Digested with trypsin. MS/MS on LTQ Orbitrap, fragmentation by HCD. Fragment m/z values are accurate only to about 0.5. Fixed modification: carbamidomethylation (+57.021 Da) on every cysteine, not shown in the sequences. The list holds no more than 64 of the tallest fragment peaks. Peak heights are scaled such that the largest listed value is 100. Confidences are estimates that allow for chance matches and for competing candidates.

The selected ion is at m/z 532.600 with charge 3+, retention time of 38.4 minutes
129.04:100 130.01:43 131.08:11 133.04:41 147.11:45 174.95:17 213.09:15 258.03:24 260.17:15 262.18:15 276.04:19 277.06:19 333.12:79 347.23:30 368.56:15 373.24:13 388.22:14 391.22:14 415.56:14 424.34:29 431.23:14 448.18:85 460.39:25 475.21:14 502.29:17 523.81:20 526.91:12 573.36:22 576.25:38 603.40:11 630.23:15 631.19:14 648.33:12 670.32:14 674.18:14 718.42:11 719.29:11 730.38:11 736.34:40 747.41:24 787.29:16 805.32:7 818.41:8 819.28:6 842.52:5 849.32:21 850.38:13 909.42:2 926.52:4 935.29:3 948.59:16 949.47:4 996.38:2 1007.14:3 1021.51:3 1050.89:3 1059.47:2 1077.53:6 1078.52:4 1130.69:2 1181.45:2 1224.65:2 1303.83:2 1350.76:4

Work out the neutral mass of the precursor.
A neutral mass of 1594.778 Da follows from (m/z − 1.00728) × 3.

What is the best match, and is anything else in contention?
KENFEVLCKDGTR
Assignment confidence: confident, 99%

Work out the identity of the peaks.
[(174.95, "y1"), (276.04, "y2"), (333.12, "y3"), (448.18, "y4"), (576.25, "y5"), (736.34, "y6"), (368.56, "y6 2+"), (849.32, "y7"), (948.59, "y8"), (475.21, "y8 2+"), (1077.53, "y9"), (1224.65, "y10"), (670.32, "y11 2+"), (258.03, "b2"), (260.17, "b4 2+"), (648.33, "b5"), (747.41, "b6"), (1059.47, "y9-H2O"), (630.23, "b5-H2O"), (842.52, "b7-H2O"), (431.23, "y4-NH3 or b7 2+"), (719.29, "y6-NH3 or a6"), (526.91, "precursor-H2O 3+"), (850.38, "y7 iso1"), (949.47, "y8 iso1"), (1078.52, "y9 iso1")]